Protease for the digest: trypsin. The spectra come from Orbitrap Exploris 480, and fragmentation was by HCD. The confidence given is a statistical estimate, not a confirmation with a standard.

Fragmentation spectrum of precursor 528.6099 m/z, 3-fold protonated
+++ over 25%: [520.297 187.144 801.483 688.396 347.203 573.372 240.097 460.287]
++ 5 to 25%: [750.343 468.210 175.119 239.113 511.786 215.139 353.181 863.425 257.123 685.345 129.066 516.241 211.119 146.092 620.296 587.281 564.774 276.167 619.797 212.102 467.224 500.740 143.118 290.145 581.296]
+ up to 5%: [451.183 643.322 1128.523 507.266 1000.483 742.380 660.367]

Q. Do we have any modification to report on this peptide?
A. No, there is none to report.

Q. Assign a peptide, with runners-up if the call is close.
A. {"TLLQGAHLYAPEDR": "very strong"}

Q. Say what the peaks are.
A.
175.119	y1
187.144	a2
215.139	b2
257.123	internal QGA
290.145	y2
500.740	y8(2+)
516.241	y4
564.774	y10(2+)
587.281	y5
619.797	y11-H2O(2+)
620.296	y11-NH3(2+)
685.345	y12(2+)
750.343	y6
863.425	y7
1000.483	y8

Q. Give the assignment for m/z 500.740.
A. The ion y8(2+) accounts for m/z 500.740: the last 8 residues (HLYAPEDR), charge 2+.

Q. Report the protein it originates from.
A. Isoaspartyl dipeptidase (iadA, P39377, Escherichia coli), residues 10 to 23.

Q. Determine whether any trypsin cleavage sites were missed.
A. The peptide contains none.